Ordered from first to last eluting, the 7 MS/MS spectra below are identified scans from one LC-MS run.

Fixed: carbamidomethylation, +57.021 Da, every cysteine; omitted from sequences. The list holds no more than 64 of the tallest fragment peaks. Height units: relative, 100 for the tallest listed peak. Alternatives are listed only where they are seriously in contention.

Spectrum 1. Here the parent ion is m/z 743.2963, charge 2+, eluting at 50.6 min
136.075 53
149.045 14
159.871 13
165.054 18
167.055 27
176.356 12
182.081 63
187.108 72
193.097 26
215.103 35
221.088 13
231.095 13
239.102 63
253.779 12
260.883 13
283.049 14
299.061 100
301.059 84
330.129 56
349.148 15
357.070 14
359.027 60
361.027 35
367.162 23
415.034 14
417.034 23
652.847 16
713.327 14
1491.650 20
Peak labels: y1 +Y at 182.081, y2 +G at 239.102, y3 +Q at 367.162, b2 +DV at 215.103, b3 +D at 330.129, y3-H2O at 349.148, a2 at 187.108, imm Y at 136.075
Candidate: DVDVDDTTEEQGY 0.90
PTMs: none
Precursor mass error: -0.7 ppm
Intensity explained: 41%
Residues whose order the peaks leave open: D1-V2, V4-E10

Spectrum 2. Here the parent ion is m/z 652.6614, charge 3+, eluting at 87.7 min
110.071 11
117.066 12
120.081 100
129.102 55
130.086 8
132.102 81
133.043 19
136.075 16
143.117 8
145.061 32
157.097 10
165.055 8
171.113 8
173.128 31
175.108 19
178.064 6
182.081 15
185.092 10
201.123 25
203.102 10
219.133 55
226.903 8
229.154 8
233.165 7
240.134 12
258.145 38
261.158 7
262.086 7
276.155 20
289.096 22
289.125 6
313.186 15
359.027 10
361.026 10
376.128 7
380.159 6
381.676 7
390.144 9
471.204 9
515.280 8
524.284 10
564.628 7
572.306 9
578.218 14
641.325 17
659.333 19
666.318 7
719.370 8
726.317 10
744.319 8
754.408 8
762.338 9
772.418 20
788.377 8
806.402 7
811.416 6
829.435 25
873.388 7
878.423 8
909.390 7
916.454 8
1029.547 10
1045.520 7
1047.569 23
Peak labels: y1 +L at 132.102, y2 +S at 219.133, y3 +G at 276.155, y11 at 1047.569, y11(2+) at 524.284, b2 +TT at 203.102, b5 +CQS at 578.218, b7 +IA at 762.338, y2-H2O at 201.123, y3-H2O at 258.145, y11-H2O at 1029.547, y11-H2O(2+) at 515.280, b2-H2O at 185.092, a2 at 175.108, int GS-CO at 117.066, int IG-CO at 143.117, int GS at 145.061, int IG at 171.113, int TC at 262.086, int CQ at 289.096, int PSK at 313.186, int CQS at 376.128, int TCQ at 390.144, int PSKTSA at 572.306, imm F at 120.081, imm C(cam) at 133.043
Candidate: TTCQSIAFPSKTSASIGSL 0.90
PTMs: only the fixed ones
Precursor mass error: -2.4 ppm
Intensity explained: 57%
Residues whose order the peaks leave open: C3-S5, I6-A7, P9-I16

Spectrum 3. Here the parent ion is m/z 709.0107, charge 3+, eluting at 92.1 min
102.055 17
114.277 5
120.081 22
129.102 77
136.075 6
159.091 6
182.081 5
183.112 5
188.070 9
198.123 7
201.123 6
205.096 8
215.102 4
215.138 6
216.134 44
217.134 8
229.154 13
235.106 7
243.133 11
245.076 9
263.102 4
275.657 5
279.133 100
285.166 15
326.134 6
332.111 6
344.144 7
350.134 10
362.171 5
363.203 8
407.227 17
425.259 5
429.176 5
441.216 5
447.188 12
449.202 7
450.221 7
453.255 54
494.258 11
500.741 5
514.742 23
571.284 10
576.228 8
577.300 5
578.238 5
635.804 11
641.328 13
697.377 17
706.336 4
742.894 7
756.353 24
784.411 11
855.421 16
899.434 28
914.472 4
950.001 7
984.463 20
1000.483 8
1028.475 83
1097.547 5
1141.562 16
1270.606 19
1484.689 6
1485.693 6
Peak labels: y1 +Y at 182.081, y2 +P at 279.133, y3 +K at 407.227, y4 +S at 494.258, y5 +F at 641.328, y6 +D at 756.353, y7 +V at 855.421, y8 +E at 984.463, y9 +I at 1097.547, b2 +RQ at 285.166, b4 +PA at 453.255, b5(2+) +P at 275.657, b6 +F at 697.377, b7 +S at 784.411, b8 +D at 899.434, b8(2+) at 450.221, b9 +E at 1028.475, b9(2+) at 514.742, b10 +I at 1141.562, b10(2+) at 571.284, b11 +E at 1270.606, b11(2+) at 635.804, b13 +VD at 1484.689, b8-H2O(2+) at 441.216, a4 at 425.259, a9 at 1000.483, int SK-H2O at 198.123, int VD at 215.102, int EI-CO at 215.138, int SK at 216.134, int FS at 235.106, int EI at 243.133, int DE at 245.076, int DF at 263.102, int EVD-H2O at 326.134, int SDE at 332.111, int EVD at 344.144, int FSD at 350.134, int VDF at 362.171, int FSK at 363.203, int PFSD at 447.188, int VDFS at 449.202, int PFSDE at 576.228, imm E at 102.055, imm F at 120.081, imm Y at 136.075, b13 isotope at 1485.693
Candidate: RQPAPFSDEIEVDFSKPY 0.99
PTMs: none
Precursor mass error: -2.9 ppm
Intensity explained: 81%
Residues whose order the peaks leave open: R1-Q2, P3-A4

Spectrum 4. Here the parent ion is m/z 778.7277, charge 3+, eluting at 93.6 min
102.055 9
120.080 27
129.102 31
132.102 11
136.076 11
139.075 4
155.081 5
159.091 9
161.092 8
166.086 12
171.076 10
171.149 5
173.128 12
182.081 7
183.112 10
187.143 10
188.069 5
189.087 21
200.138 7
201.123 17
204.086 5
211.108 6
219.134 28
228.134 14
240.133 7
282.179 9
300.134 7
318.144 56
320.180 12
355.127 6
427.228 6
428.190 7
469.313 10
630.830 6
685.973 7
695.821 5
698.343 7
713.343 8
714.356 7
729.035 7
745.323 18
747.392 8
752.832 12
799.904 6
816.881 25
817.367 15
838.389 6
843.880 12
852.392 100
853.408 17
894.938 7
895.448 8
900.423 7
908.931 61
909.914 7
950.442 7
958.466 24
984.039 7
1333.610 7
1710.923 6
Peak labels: y1 +L at 132.102, y2 +S at 219.134, y3 +T at 320.180, b2 +LN at 228.134, b12(2+) at 695.821, b15(2+) +NAG at 816.881, b16(2+) +A at 852.392, b17(2+) +I at 908.931, b18(2+) +V at 958.466, y2-H2O at 201.123, b2-NH3 at 211.108, b16-NH3(2+) at 843.880, b17-NH3(2+) at 900.423, a2 at 200.138, int TS-CO at 161.092, int TS-H2O at 171.076, int TS at 189.087, imm E at 102.055
Candidate: LNEDDKPHNPMVNAGAIVVTSL 0.90
PTMs: none
Precursor mass error: -3.1 ppm
Intensity explained: 47%
Residues whose order the peaks leave open: L1-N2, E3-V12, N13-G15

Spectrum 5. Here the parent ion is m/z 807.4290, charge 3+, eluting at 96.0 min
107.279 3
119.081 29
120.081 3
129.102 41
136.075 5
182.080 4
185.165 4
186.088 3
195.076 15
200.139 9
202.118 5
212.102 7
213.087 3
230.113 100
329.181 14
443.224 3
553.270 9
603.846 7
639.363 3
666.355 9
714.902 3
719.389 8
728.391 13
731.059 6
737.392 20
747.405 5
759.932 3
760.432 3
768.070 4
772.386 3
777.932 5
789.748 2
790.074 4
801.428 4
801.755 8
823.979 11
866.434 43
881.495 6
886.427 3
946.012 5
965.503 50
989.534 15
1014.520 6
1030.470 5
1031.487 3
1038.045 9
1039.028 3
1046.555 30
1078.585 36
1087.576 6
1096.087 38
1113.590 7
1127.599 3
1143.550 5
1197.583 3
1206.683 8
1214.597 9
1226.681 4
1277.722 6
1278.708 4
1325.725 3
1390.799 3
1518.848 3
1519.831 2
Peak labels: y1 +Y at 182.080, y4 +RTN at 553.270, y5 +I at 666.355, y6 +A at 737.392, y7 +E at 866.434, y8 +V at 965.503, y9 +L at 1078.585, y10 +K at 1206.683, y10(2+) at 603.846, y11 +A at 1277.722, y11(2+) at 639.363, y12 +L at 1390.799, y14 +GA at 1518.848, y14(2+) at 759.932, y15(2+) +K at 823.979, y16(2+) +D at 881.495, y17(2+) +E at 946.012, y18(2+) +S at 989.534, y19(2+) +N at 1046.555, y20(2+) +V at 1096.087, y20(3+) at 731.059, b2 +TQ at 230.113, b3 +V at 329.181, b4 +N at 443.224, b10 at 1030.470, b11 +L at 1143.550, b12 +A at 1214.597, b14(2+) +KL at 728.391, b15(2+) +V at 777.932, y6-H2O at 719.389, y19-NH3(2+) at 1038.045, y20-NH3(2+) at 1087.576, b2-H2O at 212.102, b2-NH3 at 213.087, b12-NH3 at 1197.583, a2 at 202.118, prec-H2O(3+) at 801.428, prec-NH3(3+) at 801.755, int AK at 200.139, imm Y at 136.075, y14(2+) isotope at 760.432
Candidate: TQVNSEDKGALAKLVEAIRTNY 0.99
PTMs: none
Precursor mass error: -2.3 ppm
Intensity explained: 78%
Residues whose order the peaks leave open: T1-Q2, G9-A10, R19-N21

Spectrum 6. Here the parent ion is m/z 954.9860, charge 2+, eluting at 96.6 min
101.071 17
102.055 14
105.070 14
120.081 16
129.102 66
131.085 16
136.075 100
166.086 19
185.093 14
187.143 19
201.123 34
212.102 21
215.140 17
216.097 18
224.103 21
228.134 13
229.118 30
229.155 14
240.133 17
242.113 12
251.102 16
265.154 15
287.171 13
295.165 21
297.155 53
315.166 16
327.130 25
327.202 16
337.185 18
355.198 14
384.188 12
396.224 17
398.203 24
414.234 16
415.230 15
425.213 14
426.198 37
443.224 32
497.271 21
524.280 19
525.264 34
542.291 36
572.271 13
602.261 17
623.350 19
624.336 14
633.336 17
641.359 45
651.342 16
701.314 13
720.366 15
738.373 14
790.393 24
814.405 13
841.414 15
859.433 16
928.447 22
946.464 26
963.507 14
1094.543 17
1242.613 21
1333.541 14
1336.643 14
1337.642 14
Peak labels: y2 +IY at 295.165, y9 at 963.507, b2 +QS at 216.097, b5 +AGV at 443.224, b6 +V at 542.291, b7 +V at 641.359, b9 +SM at 859.433, b10 +S at 946.464, b13 +PAQ at 1242.613, b4-NH3 at 327.130, b5-H2O at 425.213, b5-NH3 at 426.198, b6-H2O at 524.280, b6-NH3 at 525.264, b7-H2O at 623.350, b7-NH3 at 624.336, b9-H2O at 841.414, b10-H2O at 928.447, a1 at 101.071, a5 at 415.230, int AGV at 228.134, int PAQ at 297.155, int SAGV at 315.166, int AGVV at 327.202, int SPAQ at 384.188, imm Y at 136.075
Candidate: QSAGVVVSMSPAQLGTTIY 0.90
PTMs: none
Precursor mass error: -4.6 ppm
Intensity explained: 49%
Residues whose order the peaks leave open: Q1-S2, A3-V5, S8-M9, P11-Q13, L14-T17, I18-Y19

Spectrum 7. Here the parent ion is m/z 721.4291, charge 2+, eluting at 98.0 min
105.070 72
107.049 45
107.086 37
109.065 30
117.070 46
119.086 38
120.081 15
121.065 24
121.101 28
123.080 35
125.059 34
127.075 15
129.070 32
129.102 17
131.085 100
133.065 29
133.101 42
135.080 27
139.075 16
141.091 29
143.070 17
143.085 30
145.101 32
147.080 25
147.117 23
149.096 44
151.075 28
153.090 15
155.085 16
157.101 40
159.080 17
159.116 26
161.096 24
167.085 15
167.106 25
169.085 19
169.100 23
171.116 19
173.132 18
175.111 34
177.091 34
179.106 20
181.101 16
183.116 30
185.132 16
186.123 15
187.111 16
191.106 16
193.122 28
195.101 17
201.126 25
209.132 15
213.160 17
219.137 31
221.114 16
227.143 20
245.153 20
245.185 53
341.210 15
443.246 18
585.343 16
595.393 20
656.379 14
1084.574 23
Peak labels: y2 +IL at 245.185, b2 +VL at 213.160, b5 +MQL at 585.343, b6 +A at 656.379, b11 at 1084.574
Candidate: VLMQLATAQAGIIL 0.90
PTMs: none
Precursor mass error: +4.3 ppm
Intensity explained: 7%
Residues whose order the peaks leave open: V1-L2, M3-L5, T7-G11

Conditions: The origin of the sample is Homo sapiens. Digestion enzyme: chymotrypsin. Instrument: Q Exactive Plus; fragmentation: HCD.